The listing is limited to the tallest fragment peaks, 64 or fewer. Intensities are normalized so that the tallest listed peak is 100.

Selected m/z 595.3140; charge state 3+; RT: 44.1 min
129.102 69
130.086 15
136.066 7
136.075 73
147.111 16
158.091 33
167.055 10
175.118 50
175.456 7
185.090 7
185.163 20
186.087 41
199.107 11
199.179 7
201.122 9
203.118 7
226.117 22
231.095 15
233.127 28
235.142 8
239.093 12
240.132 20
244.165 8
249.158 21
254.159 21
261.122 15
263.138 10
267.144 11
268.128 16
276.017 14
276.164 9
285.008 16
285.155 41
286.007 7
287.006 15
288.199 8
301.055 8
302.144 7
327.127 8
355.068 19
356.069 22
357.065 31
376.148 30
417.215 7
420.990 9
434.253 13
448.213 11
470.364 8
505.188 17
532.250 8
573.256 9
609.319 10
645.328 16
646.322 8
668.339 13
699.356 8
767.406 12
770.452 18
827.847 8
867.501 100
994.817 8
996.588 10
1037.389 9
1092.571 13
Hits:
1. NAVPYDEKPPAVASGIR [fairly high, 90%]
Mods: none
Explained intensity: 39%
Cleavages seen: 6 of 16
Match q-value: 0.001
Protein: Serine hydroxymethyltransferase (glyA, A0A0K2G6K8)
Protein positions: 348-364
Neutral mass: 1782.920 Da
Residues the ladder does not order: N1-A2, P4-K8, P10-G15
Annotation:
136.075: immonium Y
158.091: a2
175.118: y1
186.087: b2
267.144: b3-H2O
268.128: b3-NH3
285.155: b3
288.199: y2
376.148: internal-PYD
434.253: y9²⁺
505.188: internal-PYDE
770.452: y8
867.501: y9

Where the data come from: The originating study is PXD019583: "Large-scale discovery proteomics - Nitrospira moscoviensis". The origin of the sample is Nitrospira moscoviensis. Recorded for this sample: run type: fraction series; strain: M-1; genome: NZ_CP011801.1; material: cells; medium: NOB mineral salts medium with nitrite; setting: membrane bioreactor, steady state; extract: soluble protein fraction, high pH reversed-phase fractionated; fraction: high pH fraction 3. Proteolysis: trypsin. Spectra from Q Exactive.